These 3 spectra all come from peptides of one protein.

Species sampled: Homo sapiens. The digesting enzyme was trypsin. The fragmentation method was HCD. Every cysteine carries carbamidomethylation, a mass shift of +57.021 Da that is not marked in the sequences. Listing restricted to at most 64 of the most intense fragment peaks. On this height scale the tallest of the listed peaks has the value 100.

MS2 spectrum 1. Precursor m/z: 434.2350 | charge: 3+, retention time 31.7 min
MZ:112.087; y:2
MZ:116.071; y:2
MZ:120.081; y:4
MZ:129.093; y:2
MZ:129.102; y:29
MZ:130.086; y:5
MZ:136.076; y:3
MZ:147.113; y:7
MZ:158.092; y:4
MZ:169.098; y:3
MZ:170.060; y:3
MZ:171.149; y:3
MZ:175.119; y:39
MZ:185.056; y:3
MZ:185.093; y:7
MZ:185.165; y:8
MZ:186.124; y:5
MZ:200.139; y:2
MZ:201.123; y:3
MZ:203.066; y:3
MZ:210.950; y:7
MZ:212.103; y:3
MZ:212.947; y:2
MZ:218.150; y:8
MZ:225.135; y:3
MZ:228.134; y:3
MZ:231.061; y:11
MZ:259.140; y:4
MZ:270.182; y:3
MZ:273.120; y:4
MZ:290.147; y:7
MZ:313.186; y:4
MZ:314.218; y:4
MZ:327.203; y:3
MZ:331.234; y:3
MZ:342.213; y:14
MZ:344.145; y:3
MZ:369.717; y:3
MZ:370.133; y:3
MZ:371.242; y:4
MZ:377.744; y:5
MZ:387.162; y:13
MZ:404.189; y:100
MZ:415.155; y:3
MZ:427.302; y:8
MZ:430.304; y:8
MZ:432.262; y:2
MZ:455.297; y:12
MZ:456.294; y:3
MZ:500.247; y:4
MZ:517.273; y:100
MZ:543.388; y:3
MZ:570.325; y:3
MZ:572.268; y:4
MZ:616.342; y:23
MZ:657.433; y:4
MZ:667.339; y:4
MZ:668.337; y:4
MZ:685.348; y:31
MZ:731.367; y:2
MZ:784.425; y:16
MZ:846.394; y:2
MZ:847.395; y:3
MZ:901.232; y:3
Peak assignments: 175.119 y1 +R; 290.147 y2 +D; 404.189 y3 +N; 517.273 y4 +I; 259.140 y4++; 616.342 y5 +V; 731.367 y6 +D; 846.394 y7 +N(deam); 186.124 b2 +GK; 342.213 b4 +GV; 455.297 b5 +I; 570.325 b6 +N(deam); 685.348 b7 +D; 784.425 b8 +V; 158.092 y1-NH3; 273.120 y2-NH3; 387.162 y3-NH3; 500.247 y4-NH3; 169.098 b2-NH3; 225.135 b3-H2O; 667.339 b7-H2O; 314.218 a4; 427.302 a5; 200.139 IN-CO internal; 203.066 N(deam)D-CO internal; 228.134 IN internal; 231.061 N(deam)D internal; 270.182 GVI internal; 327.203 VIN internal; 344.145 IN(deam)D internal; 112.087 R-NH3 immonium
First choice: GKGVIN(deam)DVINDR - almost certain

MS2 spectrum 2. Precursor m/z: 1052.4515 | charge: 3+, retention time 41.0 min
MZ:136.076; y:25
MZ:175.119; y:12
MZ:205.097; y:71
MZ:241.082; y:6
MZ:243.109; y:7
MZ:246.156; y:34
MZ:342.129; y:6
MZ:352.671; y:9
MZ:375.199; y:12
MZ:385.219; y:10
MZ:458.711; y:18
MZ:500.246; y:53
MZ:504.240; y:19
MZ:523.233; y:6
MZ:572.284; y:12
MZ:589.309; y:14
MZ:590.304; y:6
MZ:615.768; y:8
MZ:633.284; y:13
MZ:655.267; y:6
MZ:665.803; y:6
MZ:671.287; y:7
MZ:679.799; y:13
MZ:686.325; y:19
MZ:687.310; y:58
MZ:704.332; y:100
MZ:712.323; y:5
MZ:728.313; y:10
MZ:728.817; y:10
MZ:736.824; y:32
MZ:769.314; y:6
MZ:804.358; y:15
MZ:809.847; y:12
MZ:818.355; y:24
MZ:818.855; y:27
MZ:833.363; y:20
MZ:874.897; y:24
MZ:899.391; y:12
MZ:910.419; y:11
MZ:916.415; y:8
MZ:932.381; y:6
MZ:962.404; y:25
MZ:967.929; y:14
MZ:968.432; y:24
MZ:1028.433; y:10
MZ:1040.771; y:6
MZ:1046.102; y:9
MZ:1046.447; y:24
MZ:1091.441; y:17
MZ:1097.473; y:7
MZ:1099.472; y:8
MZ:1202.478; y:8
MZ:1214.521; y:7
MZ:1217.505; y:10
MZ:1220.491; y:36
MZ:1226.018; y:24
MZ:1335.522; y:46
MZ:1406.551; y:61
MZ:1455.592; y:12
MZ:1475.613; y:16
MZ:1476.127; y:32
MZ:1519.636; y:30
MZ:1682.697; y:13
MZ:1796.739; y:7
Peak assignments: 175.119 y1 +R; 246.156 y2 +A; 375.199 y3 +E; 504.240 y4 +E; 633.284 y5 +E; 704.332 y6 +A; 352.671 y6++; 833.363 y7 +E; 962.404 y8 +E; 1091.441 y9 +E; 1220.491 y10 +E; 1335.522 y11 +D; 1406.551 y12 +A; 1519.636 y13 +L; 1682.697 y14 +Y; 1796.739 y15 +N; 1226.018 y21++; 1475.613 y25++; 590.304 b4; 1046.447 b8; 818.855 b13++; 968.432 b16++ +LAD; 1097.473 b18++ +EE; 1455.592 b24++; 1202.478 y10-H2O; 572.284 b4-H2O; 687.310 b5-H2O; 899.391 b7-H2O; 1028.433 b8-H2O; 1099.472 b9-H2O; 671.287 b11-H2O++; 728.313 b12-H2O++; 809.847 b13-H2O++; 1217.505 b20-H2O++; 243.109 NQ internal; 342.129 PDE internal; 385.219 RLD internal; 500.246 RLDD internal; 655.267 PDEANQ internal; 136.076 Y immonium; 728.817 b12-H2O++ M+1; 1476.127 y25++ M+1
First choice: (ac)-YRLDDPDEANQNYLADEEEEAEEEAR - almost certain

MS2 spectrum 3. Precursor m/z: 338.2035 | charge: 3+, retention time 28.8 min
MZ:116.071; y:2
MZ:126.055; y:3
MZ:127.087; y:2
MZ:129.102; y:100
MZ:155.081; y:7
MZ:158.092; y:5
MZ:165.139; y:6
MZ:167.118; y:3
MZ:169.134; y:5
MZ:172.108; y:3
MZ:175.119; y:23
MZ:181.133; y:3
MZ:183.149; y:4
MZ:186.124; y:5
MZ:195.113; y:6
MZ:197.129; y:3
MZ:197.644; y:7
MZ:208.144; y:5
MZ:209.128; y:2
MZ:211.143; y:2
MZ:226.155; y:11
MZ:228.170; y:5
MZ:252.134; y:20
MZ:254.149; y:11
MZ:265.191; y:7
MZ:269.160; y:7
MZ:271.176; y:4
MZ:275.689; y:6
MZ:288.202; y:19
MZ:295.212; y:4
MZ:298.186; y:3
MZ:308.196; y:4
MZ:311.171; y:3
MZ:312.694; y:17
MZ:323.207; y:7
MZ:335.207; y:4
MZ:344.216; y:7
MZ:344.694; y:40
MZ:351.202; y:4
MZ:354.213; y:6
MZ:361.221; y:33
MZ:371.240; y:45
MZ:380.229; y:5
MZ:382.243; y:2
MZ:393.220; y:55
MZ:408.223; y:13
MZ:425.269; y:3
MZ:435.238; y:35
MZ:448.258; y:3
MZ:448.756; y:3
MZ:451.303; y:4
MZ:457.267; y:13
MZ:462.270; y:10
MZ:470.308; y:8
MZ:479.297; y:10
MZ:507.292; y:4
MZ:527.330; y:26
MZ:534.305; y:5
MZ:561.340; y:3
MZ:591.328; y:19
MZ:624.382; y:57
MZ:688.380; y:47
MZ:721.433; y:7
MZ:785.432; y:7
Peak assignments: 175.119 y1 +R; 288.202 y2 +I; 435.238 y3 +M(ox); 534.305 y4 +V; 591.328 y5 +G; 688.380 y6 +P; 344.694 y6++; 785.432 y7 +P; 393.220 y7++; 457.267 y8++ +K; 228.170 b2 +VK; 479.297 b5 +PPG; 158.092 y1-NH3; 271.176 y2-NH3; 371.240 y3-CH4SO; 470.308 y4-CH4SO; 527.330 y5-CH4SO; 624.382 y6-CH4SO; 312.694 y6-CH4SO++; 721.433 y7-CH4SO; 361.221 y7-CH4SO++; 425.269 y8-CH4SO++; 448.756 y8-NH3++; 211.143 b2-NH3; 308.196 b3-NH3; 462.270 b5-NH3; 561.340 b6-NH3; 451.303 a5; 252.134 PPG internal; 254.149 PGV internal; 323.207 KPP internal; 351.202 PPGV internal; 380.229 KPPG internal
First choice: VKPPGVM(ox)IR - almost certain

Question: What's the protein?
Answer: Protein ATP1B4 (ATP1B4, Q9UN42).

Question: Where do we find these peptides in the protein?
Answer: YRLDDPDEANQNYLADEEEEAEEEAR (19-44), VKPPGVMIR (149-157), GKGVINDVINDR (333-344).

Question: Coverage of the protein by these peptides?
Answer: The sequence coverage is 47 of 357 residues, equal to 13%.